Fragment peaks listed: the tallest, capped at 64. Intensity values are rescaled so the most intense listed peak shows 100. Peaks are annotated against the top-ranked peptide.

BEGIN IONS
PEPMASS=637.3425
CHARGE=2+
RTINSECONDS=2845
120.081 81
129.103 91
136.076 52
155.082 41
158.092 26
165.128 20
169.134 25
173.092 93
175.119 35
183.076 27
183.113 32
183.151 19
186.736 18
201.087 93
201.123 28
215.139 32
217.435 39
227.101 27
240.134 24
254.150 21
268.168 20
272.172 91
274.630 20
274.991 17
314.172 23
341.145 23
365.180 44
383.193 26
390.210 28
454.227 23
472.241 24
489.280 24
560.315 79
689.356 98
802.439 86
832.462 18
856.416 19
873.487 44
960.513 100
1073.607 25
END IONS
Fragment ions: 960.513 -> y9, 689.356 -> y6, 201.087 -> b2, 173.092 -> a2, 802.439 -> y7, 560.315 -> y5, 873.487 -> y8, 175.119 -> y1, 183.113 -> LS-H2O internal, 201.123 -> LS internal, 390.210 -> y3, 183.076 -> b2-H2O, 383.193 -> b4-H2O, 158.092 -> y1-NH3, 1073.607 -> y10, 489.280 -> y4, 472.241 -> b5, 314.172 -> b3, 454.227 -> b5-H2O
Peptide: EALSALEAVQSR, near certain
Modified residues: none
Formula: C53H92N16O20
Precursor mass error: +2.4 ppm
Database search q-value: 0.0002
Residues whose order the peaks leave open: E1-A2, Q10-S11

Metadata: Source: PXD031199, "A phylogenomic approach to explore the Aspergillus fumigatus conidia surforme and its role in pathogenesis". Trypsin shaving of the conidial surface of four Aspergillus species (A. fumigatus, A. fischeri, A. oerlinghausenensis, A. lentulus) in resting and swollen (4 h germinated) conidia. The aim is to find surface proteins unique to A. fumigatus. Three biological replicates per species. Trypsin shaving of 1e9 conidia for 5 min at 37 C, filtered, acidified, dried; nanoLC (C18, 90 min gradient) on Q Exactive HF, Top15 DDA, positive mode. Experimental condition: material: conidial surface peptides (trypsin shaving); medium: potato dextrose agar. Proteins were proteolysed with trypsin. The peptides were measured on Q Exactive HF.